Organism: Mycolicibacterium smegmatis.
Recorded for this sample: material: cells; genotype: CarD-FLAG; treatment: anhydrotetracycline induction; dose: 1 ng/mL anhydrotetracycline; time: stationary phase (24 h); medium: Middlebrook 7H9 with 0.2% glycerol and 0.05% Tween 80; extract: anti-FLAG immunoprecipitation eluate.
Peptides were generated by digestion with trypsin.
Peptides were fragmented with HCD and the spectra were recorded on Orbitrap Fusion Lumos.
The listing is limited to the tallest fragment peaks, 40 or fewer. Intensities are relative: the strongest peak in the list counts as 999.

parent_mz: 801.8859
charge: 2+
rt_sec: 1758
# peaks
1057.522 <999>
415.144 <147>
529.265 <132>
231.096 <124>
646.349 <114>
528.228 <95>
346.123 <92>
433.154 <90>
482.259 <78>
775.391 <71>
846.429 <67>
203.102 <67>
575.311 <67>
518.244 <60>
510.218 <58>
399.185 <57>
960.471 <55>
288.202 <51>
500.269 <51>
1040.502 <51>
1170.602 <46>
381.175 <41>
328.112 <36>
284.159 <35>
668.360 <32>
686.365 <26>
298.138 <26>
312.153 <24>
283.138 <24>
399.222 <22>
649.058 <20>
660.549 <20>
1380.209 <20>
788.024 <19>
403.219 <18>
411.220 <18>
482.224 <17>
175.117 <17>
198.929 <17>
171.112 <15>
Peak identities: 175.117 [y(1)], 203.102 [a(2)], 231.096 [b(2)], 283.138 [int PNA], 288.202 [y(2)], 328.112 [b(3)-H2O], 346.123 [b(3)], 415.144 [b(4)-H2O], 433.154 [b(4)], 528.228 [b(5)-H2O], 529.265 [y(10)^2], 575.311 [y(5)], 646.349 [y(6)], 775.391 [y(7)], 846.429 [y(8)], 960.471 [y(9)], 1040.502 [y(10)-NH3], 1057.522 [y(10)], 1170.602 [y(11)]
Best hit: TEDSLPNAEAGTEIR
Match confidence: confident, 99%
Close rivals: -
Molecular formula: C65H107N19O28
Monoisotopic mass: 1601.7533 Da
Matched intensity: 78%
Measured neutral mass: 1601.757 Da
Order not fixed by the main ion series: T1-E2, G11-E13